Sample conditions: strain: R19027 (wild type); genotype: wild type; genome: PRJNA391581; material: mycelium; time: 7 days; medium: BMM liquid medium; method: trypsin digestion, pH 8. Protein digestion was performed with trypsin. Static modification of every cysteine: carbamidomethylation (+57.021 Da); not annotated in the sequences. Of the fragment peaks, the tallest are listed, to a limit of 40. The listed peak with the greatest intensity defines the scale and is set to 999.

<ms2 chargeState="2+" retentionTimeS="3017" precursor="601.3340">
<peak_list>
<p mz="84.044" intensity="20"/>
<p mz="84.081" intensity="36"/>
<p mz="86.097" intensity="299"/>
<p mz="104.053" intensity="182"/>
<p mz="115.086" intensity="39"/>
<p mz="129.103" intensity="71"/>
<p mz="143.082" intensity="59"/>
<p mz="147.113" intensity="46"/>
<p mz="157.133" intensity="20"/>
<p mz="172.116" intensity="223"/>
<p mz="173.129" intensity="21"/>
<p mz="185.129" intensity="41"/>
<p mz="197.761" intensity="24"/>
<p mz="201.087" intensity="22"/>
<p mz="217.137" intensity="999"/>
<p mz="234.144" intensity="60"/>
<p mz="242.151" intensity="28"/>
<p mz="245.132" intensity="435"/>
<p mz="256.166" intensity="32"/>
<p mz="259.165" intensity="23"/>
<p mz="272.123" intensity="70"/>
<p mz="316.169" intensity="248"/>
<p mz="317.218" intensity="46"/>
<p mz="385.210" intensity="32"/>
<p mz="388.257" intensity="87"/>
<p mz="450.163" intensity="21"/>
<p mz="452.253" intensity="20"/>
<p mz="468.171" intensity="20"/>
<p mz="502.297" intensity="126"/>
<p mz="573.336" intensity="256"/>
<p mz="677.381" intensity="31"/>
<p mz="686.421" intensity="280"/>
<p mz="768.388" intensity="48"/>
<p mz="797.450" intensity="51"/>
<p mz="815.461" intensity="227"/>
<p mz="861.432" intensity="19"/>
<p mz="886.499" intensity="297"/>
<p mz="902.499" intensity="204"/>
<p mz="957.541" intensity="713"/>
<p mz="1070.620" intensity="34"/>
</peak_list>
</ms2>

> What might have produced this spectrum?
MLAAEIANAGLK
Confidence: 99%

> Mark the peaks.
147.113 y1; 317.218 y3; 388.257 y4; 502.297 y5; 573.336 y6; 686.421 y7; 815.461 y8; 886.499 y9; 957.541 y10; 1070.620 y11; 245.132 b2; 316.169 b3; 129.103 y1-H2O; 797.450 y8-H2O; 217.137 a2; 115.086 AA-CO internal; 143.082 AA internal; 157.133 LA-CO internal; 185.129 LA internal; 201.087 AE internal; 242.151 AGL internal; 256.166 LAA internal; 272.123 AAE internal; 385.210 LAAE internal; 84.044 imm E-H2O; 84.081 imm K-NH3; 86.097 imm L/I; 104.053 imm M

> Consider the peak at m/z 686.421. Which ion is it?
The ion at m/z 686.421 is y7, corresponding to the last 7 residues (IANAGLK), charge 1+.

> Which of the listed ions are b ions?
b2 and b3.

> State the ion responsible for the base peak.
The identity of the m/z 217.137 peak is a2: the first 2 residues (ML), charge 1+, minus CO.